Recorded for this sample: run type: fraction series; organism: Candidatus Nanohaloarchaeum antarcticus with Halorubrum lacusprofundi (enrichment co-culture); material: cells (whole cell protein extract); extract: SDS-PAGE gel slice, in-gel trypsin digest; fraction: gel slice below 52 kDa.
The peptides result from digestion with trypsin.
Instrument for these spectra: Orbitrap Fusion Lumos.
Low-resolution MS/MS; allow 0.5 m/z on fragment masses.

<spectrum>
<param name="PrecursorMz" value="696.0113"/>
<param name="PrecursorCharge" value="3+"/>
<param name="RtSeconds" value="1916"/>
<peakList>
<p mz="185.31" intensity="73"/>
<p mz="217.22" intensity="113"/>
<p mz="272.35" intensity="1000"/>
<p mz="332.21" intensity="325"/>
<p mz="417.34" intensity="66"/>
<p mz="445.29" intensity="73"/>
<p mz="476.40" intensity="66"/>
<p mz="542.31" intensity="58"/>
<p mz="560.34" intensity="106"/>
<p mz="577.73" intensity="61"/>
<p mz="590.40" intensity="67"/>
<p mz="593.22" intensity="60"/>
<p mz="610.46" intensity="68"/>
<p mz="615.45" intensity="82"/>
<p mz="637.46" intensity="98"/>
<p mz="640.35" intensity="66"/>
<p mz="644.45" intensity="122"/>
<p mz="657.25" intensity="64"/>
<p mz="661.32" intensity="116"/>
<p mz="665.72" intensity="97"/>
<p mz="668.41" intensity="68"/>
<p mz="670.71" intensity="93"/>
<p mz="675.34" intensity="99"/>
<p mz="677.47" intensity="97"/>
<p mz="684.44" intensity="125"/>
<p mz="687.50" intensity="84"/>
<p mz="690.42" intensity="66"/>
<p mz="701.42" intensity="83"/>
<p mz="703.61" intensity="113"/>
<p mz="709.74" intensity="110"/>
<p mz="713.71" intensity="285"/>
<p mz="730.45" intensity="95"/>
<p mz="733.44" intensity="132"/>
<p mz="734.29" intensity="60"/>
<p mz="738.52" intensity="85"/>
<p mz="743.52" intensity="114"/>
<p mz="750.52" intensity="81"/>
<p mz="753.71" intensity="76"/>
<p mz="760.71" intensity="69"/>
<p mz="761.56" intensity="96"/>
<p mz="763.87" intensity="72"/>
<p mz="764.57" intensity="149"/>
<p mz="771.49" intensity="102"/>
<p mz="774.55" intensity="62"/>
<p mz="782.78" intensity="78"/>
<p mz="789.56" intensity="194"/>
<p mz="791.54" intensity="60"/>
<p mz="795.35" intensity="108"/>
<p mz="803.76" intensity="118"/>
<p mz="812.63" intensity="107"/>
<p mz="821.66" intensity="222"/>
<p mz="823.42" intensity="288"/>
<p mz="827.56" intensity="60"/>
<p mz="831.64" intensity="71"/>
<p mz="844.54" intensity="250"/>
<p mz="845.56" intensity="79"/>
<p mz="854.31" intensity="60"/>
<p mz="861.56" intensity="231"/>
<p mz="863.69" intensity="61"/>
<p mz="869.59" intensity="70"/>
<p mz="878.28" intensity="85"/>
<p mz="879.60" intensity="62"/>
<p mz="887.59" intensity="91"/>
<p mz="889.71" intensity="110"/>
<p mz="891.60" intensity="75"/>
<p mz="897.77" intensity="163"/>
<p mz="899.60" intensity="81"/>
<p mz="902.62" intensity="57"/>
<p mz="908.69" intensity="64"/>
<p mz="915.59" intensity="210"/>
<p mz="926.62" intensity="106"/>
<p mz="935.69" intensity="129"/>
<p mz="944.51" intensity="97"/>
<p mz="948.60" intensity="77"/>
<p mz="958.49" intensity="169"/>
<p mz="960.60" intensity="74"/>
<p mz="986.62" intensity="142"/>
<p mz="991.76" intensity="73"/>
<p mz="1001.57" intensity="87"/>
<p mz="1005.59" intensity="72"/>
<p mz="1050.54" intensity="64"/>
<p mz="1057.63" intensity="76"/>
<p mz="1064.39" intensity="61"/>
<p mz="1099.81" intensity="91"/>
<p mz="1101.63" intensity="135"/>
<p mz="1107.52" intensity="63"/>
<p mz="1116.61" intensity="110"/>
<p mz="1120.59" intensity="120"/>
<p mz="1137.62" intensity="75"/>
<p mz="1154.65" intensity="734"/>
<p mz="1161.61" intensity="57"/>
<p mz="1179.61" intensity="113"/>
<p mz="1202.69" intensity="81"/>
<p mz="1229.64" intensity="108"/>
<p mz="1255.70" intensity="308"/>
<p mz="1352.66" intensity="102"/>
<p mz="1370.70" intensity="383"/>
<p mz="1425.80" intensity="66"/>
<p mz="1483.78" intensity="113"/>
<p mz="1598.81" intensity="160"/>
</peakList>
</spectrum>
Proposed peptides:
#1 TDDLDTPVLDNHLHLDPR - secure, 99%
Formula: C89H140N26O32
Theoretical neutral mass: 2085.0127 Da
Error: -0.3 ppm
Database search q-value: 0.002
Stretches of unproven order: T1-D2, P7-V8, H14-D16, P17-R18
Assigned peaks:
y2: 272.35
y5: 637.46
y6: 750.52
y7: 887.59
y8: 1001.57
y9: 1116.61
y10: 1229.64
y10++: 615.45
y12: 1425.80
y12++: 713.71
y13++: 763.87
y14++: 821.66
y15++: 878.28
y16++: 935.69
b2: 217.22
b3: 332.21
b4: 445.29
b5: 560.34
b6: 661.32
y6-NH3: 733.44
y14-H2O++: 812.63
y16-H2O++: 926.62
y6-NH3 isotope: 734.29